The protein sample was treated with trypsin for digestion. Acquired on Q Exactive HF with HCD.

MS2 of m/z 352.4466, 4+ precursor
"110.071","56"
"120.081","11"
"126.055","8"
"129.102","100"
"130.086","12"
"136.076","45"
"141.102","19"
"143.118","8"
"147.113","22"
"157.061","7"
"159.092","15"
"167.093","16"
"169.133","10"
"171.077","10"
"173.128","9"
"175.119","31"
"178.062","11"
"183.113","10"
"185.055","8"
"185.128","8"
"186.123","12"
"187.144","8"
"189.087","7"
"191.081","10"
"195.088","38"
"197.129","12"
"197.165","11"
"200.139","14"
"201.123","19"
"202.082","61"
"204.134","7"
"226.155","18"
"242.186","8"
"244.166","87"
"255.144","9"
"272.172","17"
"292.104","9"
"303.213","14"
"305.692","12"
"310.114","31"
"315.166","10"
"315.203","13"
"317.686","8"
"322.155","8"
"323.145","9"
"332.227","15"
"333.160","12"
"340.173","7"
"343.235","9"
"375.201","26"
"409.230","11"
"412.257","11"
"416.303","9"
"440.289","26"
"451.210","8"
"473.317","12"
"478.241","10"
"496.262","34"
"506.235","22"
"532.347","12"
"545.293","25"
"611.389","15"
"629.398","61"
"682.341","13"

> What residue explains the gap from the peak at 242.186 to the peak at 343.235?
Observed 101.049, residue mass 101.048, matched to threonine (T).

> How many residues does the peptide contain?
Number of residues: 13.

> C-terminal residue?
K, lysine.

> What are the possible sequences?
KITSDLDGHPVPK 0.99

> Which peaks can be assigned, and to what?
y1-H2O = 129.102, y2 = 244.166, Imm-H = 110.071, internal DGH = 310.114, y4 = 440.289, y7++ = 375.201, b5 = 545.293, y1 = 147.113, y2-H2O = 226.155, y1-NH3 = 130.086, b4-H2O = 412.257, b3 = 343.235, y6++ = 317.686, b2 = 242.186

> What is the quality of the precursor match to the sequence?
The theoretical value, m/z 352.4464, yields a relative error of +0.5 ppm.